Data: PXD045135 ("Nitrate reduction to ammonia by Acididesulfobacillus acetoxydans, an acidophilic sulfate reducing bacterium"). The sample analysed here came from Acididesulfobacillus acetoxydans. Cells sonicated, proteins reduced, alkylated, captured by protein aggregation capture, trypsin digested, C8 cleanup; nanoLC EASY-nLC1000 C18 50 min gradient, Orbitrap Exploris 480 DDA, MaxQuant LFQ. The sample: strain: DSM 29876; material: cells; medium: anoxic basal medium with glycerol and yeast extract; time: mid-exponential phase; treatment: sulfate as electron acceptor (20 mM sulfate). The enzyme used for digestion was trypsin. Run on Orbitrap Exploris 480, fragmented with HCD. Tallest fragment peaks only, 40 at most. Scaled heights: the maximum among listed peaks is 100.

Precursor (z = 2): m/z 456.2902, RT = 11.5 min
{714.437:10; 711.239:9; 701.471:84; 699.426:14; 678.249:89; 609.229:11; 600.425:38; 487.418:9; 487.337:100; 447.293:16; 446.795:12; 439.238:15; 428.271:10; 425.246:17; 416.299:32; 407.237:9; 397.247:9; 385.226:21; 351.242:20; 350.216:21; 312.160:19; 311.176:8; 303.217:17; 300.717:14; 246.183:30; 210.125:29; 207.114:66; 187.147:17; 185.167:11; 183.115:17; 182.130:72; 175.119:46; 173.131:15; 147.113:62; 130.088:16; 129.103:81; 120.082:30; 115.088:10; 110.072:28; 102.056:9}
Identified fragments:
- y1 +R, 175.119
- y2 +K, 303.217
- y3 +I, 416.299
- y4 +A, 487.337
- y5 +L, 600.425
- y5 2+, 300.717
- y6 +T, 701.471
- y6 2+, 351.242
- b3 +(pyro)-QVT, 312.160
- b4 +L, 425.246
- b4-H2O, 407.237
- a2, 183.115
- a4, 397.247
- precursor-H2O 2+, 447.293
Putative peptide: (pyro)-QVTLAIKR
Conf.: firm, 99%
Chemical formula: C41H74N12O11
Theoretical neutral mass: 910.5600 Da
Explained intensity: 38%
Bonds covered: 6 of 7
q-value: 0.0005